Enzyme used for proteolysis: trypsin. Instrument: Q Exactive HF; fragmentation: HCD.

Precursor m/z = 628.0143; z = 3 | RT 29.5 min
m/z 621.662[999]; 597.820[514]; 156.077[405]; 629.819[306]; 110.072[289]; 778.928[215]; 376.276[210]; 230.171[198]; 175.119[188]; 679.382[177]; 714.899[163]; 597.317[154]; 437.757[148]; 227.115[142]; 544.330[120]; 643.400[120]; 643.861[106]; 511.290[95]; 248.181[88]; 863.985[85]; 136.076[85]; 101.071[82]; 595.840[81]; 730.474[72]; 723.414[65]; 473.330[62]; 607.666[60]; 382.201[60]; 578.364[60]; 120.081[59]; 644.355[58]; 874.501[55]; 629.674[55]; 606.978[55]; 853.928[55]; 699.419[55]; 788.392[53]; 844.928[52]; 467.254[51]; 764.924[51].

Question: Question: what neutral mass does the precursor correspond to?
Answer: (m/z − 1.00728) × 3 = 1881.021 Da.

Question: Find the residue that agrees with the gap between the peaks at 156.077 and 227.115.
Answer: The difference is 71.038, which corresponds to alanine (A), residue mass 71.037.

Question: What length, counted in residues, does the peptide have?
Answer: Number of residues: 14.

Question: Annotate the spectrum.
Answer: 156.077: y1 +H, 227.115: y2 +A, 874.501: b4, 437.757: b4++, 511.290: b5++ +F, 643.861: b8++ +PPA, 679.382: b9++ +A, 714.899: b10++ +A, 778.928: b11++ +Q, 863.985: b13++ +VA, 101.071: Q immonium, 110.072: H immonium, 120.081: F immonium, 230.171: whole tag

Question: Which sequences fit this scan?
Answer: [TMT6plex]-GDK[TMT6plex]DFPPAAAQVAH - 0.99

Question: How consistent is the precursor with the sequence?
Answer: The expected m/z is 628.0123, making the error +3.2 ppm.

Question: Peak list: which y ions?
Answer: y1 and y2.

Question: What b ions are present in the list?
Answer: b4, b5, b8, b9, b10, b11 and b13.